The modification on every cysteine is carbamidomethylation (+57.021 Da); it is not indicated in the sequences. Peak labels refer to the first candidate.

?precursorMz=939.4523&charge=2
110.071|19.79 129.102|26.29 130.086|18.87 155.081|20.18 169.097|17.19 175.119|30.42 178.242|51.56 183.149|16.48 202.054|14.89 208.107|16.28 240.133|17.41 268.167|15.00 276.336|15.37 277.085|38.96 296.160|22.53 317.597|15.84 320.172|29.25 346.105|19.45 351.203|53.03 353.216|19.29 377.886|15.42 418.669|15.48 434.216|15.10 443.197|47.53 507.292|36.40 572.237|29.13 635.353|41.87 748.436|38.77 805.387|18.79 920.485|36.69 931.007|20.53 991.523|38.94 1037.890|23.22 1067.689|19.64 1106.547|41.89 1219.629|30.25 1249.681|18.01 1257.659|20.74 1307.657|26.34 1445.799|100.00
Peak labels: y1-H2O (129.10) | y1-NH3 (130.09) | a3 (268.17) | int(M(ox)E) (277.09) | b3 (296.16) | y3 (351.20) | b4 (443.20) | y5 (507.29) | b5 (572.24) | y7 (635.35) | y8 (748.44) | y10 (920.49) | y11 (991.52) | y12 (1106.55) | y13 (1219.63)
Candidate peptides:
- (pyro)-EIAM(ox)ESIDAGDIGAGVGFK 70%
- something unlisted 30%

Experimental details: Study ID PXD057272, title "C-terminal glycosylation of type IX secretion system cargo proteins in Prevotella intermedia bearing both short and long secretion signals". Species of origin: Prevotella intermedia ATCC 25611 = DSM 20706. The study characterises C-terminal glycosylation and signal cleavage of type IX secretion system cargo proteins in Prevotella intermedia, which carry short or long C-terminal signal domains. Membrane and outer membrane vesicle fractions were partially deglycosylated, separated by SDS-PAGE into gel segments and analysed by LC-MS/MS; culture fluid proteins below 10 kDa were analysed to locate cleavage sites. Sample details: strain: ATCC 25611; medium: brain-heart infusion and tryptic soy broth with hemin, vitamin K and cysteine; time: 24 h growth. Protease used: trypsin. For these measurements the instrument was Orbitrap Fusion Lumos.